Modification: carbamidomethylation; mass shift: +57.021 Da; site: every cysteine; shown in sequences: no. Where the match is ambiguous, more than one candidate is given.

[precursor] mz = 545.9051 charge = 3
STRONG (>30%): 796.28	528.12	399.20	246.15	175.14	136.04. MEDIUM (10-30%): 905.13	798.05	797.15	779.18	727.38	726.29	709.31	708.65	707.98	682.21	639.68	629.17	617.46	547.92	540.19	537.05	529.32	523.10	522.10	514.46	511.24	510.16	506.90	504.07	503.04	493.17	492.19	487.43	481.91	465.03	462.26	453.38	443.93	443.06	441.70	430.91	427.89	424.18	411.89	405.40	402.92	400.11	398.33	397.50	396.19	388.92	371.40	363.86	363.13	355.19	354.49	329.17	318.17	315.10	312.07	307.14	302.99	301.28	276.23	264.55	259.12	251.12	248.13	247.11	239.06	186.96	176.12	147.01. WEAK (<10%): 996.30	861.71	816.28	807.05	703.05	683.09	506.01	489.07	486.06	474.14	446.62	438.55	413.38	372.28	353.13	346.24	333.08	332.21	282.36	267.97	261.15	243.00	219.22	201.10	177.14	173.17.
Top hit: THGQSQSINCNTCK isolated at M+1, probability 90%
Mods: only the fixed ones | Formula: C62H103N23O25S2 | Calculated mass: 1633.6937 Da | Matched intensity: 16% | Cleavages seen: 7 of 13 | Measured neutral mass: 1634.693 Da (M+1 peak)
Fragment assignments: y1 147.01 | b2 239.06 | y2 307.14 | b7^2 363.86 | b4 424.18 | b5-H2O 493.17 | y13-H2O^3 506.01 | y5 682.21 | y5+i 683.09 | b7 726.29 | y6 796.28 | y6+i 797.15

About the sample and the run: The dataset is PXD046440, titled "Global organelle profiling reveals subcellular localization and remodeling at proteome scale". The study covers Homo sapiens and Human coronavirus OC43. Recorded for this sample: strain: HEK293; material: cells. The proteins were cleaved with trypsin. Setup: Orbitrap Fusion Lumos, HCD. Fragments were measured at unit resolution, so match them within 0.5 m/z.